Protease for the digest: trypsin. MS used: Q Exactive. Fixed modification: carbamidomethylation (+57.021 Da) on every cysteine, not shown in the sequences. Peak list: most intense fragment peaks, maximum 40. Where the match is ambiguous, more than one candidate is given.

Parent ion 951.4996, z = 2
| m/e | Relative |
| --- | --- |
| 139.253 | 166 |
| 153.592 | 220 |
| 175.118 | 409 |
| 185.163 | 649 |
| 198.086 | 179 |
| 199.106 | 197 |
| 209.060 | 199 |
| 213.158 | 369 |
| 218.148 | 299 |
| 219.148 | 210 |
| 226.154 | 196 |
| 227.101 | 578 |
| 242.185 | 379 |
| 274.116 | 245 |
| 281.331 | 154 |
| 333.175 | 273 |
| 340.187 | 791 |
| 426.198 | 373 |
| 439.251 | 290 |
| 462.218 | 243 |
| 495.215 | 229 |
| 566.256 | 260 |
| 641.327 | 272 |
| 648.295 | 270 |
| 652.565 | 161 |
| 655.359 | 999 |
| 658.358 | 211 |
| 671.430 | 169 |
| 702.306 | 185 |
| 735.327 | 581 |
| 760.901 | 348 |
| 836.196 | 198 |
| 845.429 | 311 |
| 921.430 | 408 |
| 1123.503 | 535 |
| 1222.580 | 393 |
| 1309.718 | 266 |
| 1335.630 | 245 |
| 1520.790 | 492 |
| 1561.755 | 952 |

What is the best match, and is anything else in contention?
VLKPELVAMSVSWEDAK
Reliability: confident

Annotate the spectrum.
185.16	a2
213.16	b2
218.15	y2
333.18	y3
340.19	int(PEL)
439.25	int(PELV)
462.22	y4
641.33	int(PELVAM)
648.30	y5
735.33	y6
845.43	y15++
921.43	y8
1123.50	y10
1222.58	y11
1561.76	y14

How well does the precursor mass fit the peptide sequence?
Compared with the calculated m/z (951.5057), the error amounts to -6.4 ppm.